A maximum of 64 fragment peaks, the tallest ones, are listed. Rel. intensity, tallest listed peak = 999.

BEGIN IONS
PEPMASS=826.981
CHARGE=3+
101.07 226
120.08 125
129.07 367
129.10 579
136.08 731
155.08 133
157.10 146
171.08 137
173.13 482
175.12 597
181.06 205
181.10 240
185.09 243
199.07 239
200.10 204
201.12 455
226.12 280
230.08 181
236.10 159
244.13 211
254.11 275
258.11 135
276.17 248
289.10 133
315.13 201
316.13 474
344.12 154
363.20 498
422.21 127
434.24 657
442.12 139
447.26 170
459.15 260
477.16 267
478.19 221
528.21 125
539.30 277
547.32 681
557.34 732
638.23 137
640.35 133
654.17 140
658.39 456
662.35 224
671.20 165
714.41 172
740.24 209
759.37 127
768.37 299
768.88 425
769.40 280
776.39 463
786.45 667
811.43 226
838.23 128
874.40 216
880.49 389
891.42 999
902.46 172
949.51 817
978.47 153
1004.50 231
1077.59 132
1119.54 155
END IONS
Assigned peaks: 175.12 (y1) | 276.17 (y2) | 363.20 (y3) | 434.24 (y4) | 547.32 (y5) | 662.35 (y6) | 776.39 (y7) | 891.42 (y8) | 1004.50 (y9) | 1119.54 (y10) | 129.07 (b2) | 200.10 (b3) | 315.13 (b4) | 478.19 (b5) | 638.23 (b6) | 874.40 (y8-NH3) | 101.07 (a2) | 258.11 (internal-AAD) | 344.12 (internal-NDN) | 459.15 (internal-DNDN) | 136.08 (Y immonium)
Ranked matches:
- GAADYC[Carbamidomethyl]PS[Phospho]DNDNDIDNDLASTR (99%)
Modified residues: carbamidomethylation on C6 and phosphorylation on S8 | Calculated monoisotopic mass: 2477.9279 Da | Share of listed intensity explained: 40% | Bonds covered: 15 of 21 | Precursor neutral mass: 2477.921 Da

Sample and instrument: Derived from Neurospora crassa. Conditions of this sample: strain: FGSC 2489; genotype: wild type; medium: Vogel's salts, pre-grown on 2% sucrose; treatment: no carbon; time: 1 hour; extract: IMAC phosphopeptide enrichment. The instrument was Q Exactive.